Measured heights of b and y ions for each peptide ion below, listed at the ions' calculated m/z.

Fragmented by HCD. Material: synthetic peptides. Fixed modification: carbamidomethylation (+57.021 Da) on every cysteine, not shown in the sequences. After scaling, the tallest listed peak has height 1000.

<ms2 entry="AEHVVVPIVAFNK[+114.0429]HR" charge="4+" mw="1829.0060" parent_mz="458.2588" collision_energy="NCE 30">
<mass>1098.617 985.533 886.464 845.488 815.427 732.404 668.359 635.351 598.338 554.316 549.812 536.283 493.270 443.736 437.214 408.217 399.228 366.706 338.146 334.683 318.179 312.178 268.645 219.111 175.119</mass>
<h>30 260 470 40 330 40 280 580 500 110 250 980 1000 560 590 310 420 150 310 60 50 160 30 20 120</h>
<assignment>"y8" "y7" "y6" "b8" "y5" "b7" "y4" "b6" "y9^2" "y3" "y8^2" "b5" "y7^2" "y6^2" "b4" "y5^2" "y9^3" "b7^2" "b3" "y4^2" "b6^2" "y2" "b5^2" "b4^2" "y1"</assignment>
</ms2>

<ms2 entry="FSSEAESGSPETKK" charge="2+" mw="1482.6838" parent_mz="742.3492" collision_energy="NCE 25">
<mass>1033.516 962.479 833.436 746.404 668.815 625.299 602.351</mass>
<h>667 667 1000 667 667 1000 333</h>
<assignment>"y10" "y9" "y8" "y7" "y13^2" "y12^2" "y5"</assignment>
</ms2>

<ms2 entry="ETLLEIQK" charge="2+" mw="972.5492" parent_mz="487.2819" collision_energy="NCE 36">
<mass>844.514 743.466 630.382 517.298 457.266 388.255 344.182 315.695 275.171 259.153 231.098 147.113</mass>
<h>32 280 893 1000 65 720 32 21 699 97 172 398</h>
<assignment>"y7" "y6" "y5" "y4" "b4" "y3" "b3" "y5^2" "y2" "y4^2" "b2" "y1"</assignment>
</ms2>

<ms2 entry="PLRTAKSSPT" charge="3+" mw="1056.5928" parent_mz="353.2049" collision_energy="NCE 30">
<mass>841.489 754.457 667.425 539.330 519.277 480.777 469.775 468.293 424.235 421.248 377.732 367.245 334.216 304.150 270.169 234.650 217.118 211.144 184.126 120.066</mass>
<h>21 52 330 371 21 412 31 82 62 1000 536 113 526 31 52 31 897 52 31 258</h>
<assignment>"b8" "b7" "b6" "b5" "y5" "y9^2" "b9^2" "b4" "y8^2" "b8^2" "b7^2" "b3" "b6^2" "y3" "b5^2" "b4^2" "y2" "b2" "b3^2" "y1"</assignment>
</ms2>

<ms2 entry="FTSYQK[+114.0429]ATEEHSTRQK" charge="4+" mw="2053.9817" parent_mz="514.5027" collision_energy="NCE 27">
<mass>903.940 860.424 778.892 714.863 650.296 636.966 636.645 627.277 619.352 602.962 593.794 585.775 573.952 558.276 519.597 507.752 476.911 443.230 435.211 378.709 336.155 249.123 147.113</mass>
<h>30 100 310 360 70 680 600 90 80 1000 930 40 250 660 60 120 190 140 40 60 30 250 90</h>
<assignment>"y14^2" "y13^2" "y12^2" "y11^2" "b10^2" "b15^3" "y15^3" "b5" "y5" "y14^3" "y10^2" "b9^2" "y13^3" "y9^2" "y12^3" "y8^2" "y11^3" "y7^2" "b6^2" "y6^2" "b3" "b2" "y1"</assignment>
</ms2>

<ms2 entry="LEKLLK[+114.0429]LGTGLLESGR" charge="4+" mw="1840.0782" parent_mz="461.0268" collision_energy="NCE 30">
<mass>1167.710 1110.688 1009.640 952.619 839.535 731.405 697.443 640.900 597.397 584.358 561.299 555.848 505.324 484.313 448.215 371.229 319.172 281.153 243.134 232.140 175.119 160.090</mass>
<h>40 10 20 30 60 20 10 70 140 90 350 10 10 110 1000 50 540 80 140 90 60 20</h>
<assignment>"b10" "b9" "b8" "b7" "b6" "y7" "b12^2" "b11^2" "b5" "b10^2" "y5" "b9^2" "b8^2" "b4" "y4" "b3" "y3" "y5^2" "b2" "y2" "y1" "y3^2"</assignment>
</ms2>

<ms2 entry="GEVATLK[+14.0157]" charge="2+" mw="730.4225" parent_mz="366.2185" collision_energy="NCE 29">
<mass>545.366 446.297 375.260 286.140 274.213 187.071 161.128</mass>
<h>960 1000 390 60 250 590 330</h>
<assignment>"y5" "y4" "y3" "b3" "y2" "b2" "y1"</assignment>
</ms2>

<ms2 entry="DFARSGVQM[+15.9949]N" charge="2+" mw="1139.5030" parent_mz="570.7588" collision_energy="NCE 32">
<mass>1008.457 878.415 861.421 807.378 733.363 634.294 577.273 490.241 431.214 408.155 367.185 280.096 263.103 133.061</mass>
<h>130 190 1000 100 870 160 70 190 140 60 90 450 100 330</h>
<assignment>"b9" "y8" "b8" "y7" "b7" "b6" "b5" "b4" "b8^2" "y3" "b7^2" "y2" "b2" "y1"</assignment>
</ms2>